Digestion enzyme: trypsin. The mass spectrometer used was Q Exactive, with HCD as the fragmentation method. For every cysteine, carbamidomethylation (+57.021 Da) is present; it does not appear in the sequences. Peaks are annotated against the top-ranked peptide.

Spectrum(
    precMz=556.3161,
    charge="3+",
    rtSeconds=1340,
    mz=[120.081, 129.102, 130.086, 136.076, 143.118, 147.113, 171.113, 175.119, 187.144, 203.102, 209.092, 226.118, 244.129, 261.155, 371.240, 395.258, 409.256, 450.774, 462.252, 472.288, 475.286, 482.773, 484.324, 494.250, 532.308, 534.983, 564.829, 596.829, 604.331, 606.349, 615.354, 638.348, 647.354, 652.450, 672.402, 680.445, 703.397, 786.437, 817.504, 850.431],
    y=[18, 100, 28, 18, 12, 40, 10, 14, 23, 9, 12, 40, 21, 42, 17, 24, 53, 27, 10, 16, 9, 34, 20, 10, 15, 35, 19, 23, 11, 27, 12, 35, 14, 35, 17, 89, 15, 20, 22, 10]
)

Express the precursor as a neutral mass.
1665.926 Da, where the mass equals 3 times (m/z − 1.00728).

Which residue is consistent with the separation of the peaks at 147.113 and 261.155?
The residue mass of asparagine (N) is 114.043, which matches the gap of 114.042.

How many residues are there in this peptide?
Residues: 14.

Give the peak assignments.
129.102 -> y1-H2O+, 130.086 -> y1-NH3+, 147.113 -> y1+, 187.144 -> a2+, 244.129 -> y2-NH3+, 261.155 -> y2+, 371.240 -> b3+, 409.256 -> b7++, 462.252 -> y8-CH4SO++, 475.286 -> y4+, 482.773 -> b8++, 484.324 -> b4+, 494.250 -> y8++, 532.308 -> b9++, 534.983 -> parent-CH4SO+++, 596.829 -> b10++, 604.331 -> y5+, 638.348 -> b11-H2O++, 647.354 -> b11++, 652.450 -> a6+, 680.445 -> b6+, 703.397 -> y6+, 786.437 -> y7-CH4SO+, 817.504 -> b7+, 850.431 -> y7+

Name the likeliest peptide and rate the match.
1. TIRIPVHM(ox)VETINK (confidence 0.99)

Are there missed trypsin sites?
Yes, 1: after R3.

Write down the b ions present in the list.
b3, b4, b6, b7, b8, b9, b10 and b11.

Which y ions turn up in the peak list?
y1, y2, y4, y5, y6, y7 and y8.

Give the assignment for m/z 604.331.
m/z 604.331, ion y5+, the last 5 residues (ETINK), charge 1+.